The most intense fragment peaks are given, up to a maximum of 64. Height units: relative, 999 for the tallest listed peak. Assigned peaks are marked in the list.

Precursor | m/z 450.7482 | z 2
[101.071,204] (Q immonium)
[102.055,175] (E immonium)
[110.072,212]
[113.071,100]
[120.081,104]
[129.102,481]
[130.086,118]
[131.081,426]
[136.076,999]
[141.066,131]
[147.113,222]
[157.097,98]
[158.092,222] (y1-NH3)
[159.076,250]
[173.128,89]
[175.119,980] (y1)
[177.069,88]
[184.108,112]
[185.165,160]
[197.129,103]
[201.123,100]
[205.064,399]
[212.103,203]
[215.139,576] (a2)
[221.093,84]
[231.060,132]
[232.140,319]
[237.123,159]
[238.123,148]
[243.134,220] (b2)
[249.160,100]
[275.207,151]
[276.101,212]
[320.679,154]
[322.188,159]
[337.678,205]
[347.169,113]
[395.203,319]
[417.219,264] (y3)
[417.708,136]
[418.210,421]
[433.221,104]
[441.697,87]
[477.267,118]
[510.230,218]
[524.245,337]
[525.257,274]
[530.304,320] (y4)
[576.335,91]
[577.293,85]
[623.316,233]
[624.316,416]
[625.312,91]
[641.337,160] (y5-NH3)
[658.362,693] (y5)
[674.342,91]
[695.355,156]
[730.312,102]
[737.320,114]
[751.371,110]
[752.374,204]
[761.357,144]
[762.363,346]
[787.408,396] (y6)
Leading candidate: IEQLNQR (0.99)
Modified residues: none
Precursor mass error: -0.7 ppm
Bond coverage: 5 of 6
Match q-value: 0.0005
Stretches of unproven order: N5-Q6

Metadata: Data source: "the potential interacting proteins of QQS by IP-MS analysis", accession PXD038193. Sample organism: Arabidopsis thaliana. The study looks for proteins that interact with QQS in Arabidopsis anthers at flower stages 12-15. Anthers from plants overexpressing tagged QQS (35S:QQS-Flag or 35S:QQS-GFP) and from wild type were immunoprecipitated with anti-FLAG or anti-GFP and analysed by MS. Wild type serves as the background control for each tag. Conditions of this sample: material: anthers; time: flower stage 12-15; genotype: QQS overexpression (35S:QQS-Flag); extract: anti-FLAG immunoprecipitation. The protease here was trypsin. Instrument: LTQ (fragmentation by HCD).